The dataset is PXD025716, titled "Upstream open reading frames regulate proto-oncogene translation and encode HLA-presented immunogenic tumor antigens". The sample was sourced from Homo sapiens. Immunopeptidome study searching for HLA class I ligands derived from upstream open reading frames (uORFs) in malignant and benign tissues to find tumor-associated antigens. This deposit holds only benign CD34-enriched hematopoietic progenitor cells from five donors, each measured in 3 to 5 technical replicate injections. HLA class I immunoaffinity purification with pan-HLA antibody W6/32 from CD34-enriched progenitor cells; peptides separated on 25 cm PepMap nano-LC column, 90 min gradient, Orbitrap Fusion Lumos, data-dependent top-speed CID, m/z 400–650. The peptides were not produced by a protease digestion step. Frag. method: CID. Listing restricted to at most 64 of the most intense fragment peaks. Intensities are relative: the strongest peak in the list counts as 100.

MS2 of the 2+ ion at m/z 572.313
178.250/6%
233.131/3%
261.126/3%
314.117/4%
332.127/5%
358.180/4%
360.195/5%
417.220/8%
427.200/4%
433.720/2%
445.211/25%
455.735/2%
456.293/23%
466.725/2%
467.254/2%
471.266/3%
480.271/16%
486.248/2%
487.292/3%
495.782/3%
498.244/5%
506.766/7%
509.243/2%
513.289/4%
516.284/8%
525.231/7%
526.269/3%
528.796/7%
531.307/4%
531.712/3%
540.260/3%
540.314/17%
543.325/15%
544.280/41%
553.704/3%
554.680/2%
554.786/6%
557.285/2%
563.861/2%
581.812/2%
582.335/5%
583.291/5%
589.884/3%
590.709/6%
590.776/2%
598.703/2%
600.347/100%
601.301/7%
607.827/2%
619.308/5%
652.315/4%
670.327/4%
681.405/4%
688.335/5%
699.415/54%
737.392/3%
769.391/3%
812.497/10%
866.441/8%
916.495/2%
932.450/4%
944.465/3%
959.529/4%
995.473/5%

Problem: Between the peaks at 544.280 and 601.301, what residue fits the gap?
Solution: Subtraction gives 57.021, which matches the residue mass of glycine (G) (57.021).

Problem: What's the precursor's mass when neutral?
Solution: Multiplying (m/z − 1.00728) by 2 gives a neutral mass of 1142.611 Da.

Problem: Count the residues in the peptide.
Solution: It has 11 residues.

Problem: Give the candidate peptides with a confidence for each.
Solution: SPM(ox)IVGSPRAL
How sure: confident
Also possible: nothing close

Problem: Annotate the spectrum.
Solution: internal M(ox)I-CO 233.131; internal M(ox)I 261.126; b3-H2O+ 314.117; b3+ 332.127; internal PM(ox)I 358.180; internal M(ox)IV 360.195; a4+ 417.220; b4-H2O+ 427.200; b4+ 445.211; y4+ 456.293; y9-H2O++ 471.266; y9++ 480.271; b10++ 506.766; a5+ 516.284; b5-H2O+ 526.269; y10++ 528.796; prec-CH4SO++ 540.314; y5+ 543.325; b5+ 544.280; y6-H2O+ 582.335; b6-H2O+ 583.291; y6+ 600.347; b6+ 601.301; b7-H2O+ 670.327; y7-H2O+ 681.405; b7+ 688.335; y7+ 699.415; y8+ 812.497; y9+ 959.529

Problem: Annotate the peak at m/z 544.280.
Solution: The identity of the m/z 544.280 peak is b5+: the first 5 residues (SPMIV), charge 1+.

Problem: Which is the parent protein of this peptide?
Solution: Myeloid-associated differentiation marker (MYADM, Q96S97), residues 22 to 32.

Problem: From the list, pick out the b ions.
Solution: b3, b4, b5, b6, b7 and b10.

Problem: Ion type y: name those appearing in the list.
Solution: y4, y5, y6, y7, y8, y9 and y10.